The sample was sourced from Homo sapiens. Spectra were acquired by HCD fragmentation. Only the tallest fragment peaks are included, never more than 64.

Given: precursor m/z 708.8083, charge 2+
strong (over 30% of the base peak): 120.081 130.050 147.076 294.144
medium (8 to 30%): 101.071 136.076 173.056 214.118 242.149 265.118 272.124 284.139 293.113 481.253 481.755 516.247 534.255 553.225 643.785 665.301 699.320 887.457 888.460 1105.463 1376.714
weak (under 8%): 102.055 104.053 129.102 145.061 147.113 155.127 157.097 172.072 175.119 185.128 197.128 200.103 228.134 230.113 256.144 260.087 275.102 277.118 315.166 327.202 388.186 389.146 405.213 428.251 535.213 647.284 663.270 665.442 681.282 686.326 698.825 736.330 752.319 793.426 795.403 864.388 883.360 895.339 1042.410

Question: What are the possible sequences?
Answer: EYLQMAQN(deam)GSFQ
ID confidence: 0.95

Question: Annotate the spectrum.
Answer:
  101.071 immonium Q
  102.055 a1
  104.053 immonium M
  120.081 immonium F
  130.050 y1-NH3
  136.076 immonium Y
  145.061 internal GS
  147.076 y1
  173.056 internal N(deam)G
  200.103 internal AQ
  242.149 internal LQ
  260.087 internal N(deam)GS
  265.118 a2
  275.102 b2-H2O
  277.118 y2-NH3
  293.113 b2
  294.144 y2
  388.186 b3-H2O
  405.213 internal YLQ
  516.247 b4-H2O
  534.255 b4
  535.213 y5-H2O
  553.225 y5
  647.284 b5-H2O
  663.270 y6-H2O
  665.301 b5
  681.282 y6
  736.330 b6
  752.319 y7
  864.388 b7
  883.360 y8
  1105.463 b10-H2O

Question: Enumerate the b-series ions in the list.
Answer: b2, b4, b5, b6 and b7.

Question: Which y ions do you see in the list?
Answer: y1, y2, y5, y6, y7 and y8.

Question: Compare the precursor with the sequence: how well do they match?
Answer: From the calculated m/z, 708.8086, an error of -0.5 ppm follows.